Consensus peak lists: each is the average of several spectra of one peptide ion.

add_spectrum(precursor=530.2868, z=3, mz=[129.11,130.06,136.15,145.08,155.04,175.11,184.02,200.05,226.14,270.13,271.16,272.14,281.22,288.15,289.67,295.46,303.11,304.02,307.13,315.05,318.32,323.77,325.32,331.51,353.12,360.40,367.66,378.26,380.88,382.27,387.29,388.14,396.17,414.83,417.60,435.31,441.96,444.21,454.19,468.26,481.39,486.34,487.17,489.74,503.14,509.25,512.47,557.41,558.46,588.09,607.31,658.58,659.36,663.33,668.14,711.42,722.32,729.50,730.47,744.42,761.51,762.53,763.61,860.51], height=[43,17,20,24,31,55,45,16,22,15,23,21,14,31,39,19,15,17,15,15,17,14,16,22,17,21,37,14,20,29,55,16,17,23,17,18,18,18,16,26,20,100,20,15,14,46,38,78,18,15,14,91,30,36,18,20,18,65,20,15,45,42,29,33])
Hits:
#1 KPVDS[Phospho]PGVATAVVLR: 0.99
Modified residues: phosphorylation on S5
Molecular formula: C67H118N19O23P
Calculated monoisotopic mass: 1587.8386 Da
Intensity explained: 43%
Bond coverage: 11 of 14
Order taken from the database: K1-P2, D4-S5, P6-G7
Ions assigned:
175.11: y1
226.14: b2
271.16: y2-NH3
288.15: y2
325.32: b3
387.29: y3
388.14: y3 isotope
414.83: y8²⁺
486.34: y4
487.17: y4 isotope
509.25: b5-H3PO4
557.41: y5
558.46: y5 isotope
607.31: b5
658.58: y6
663.33: b7-H3PO4
729.50: y7
730.47: y7 isotope
860.51: b8

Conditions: Sample source (organism): Zea mays. The data were collected using HCD fragmentation. Fragment masses are of low resolution, good to about 0.5 m/z.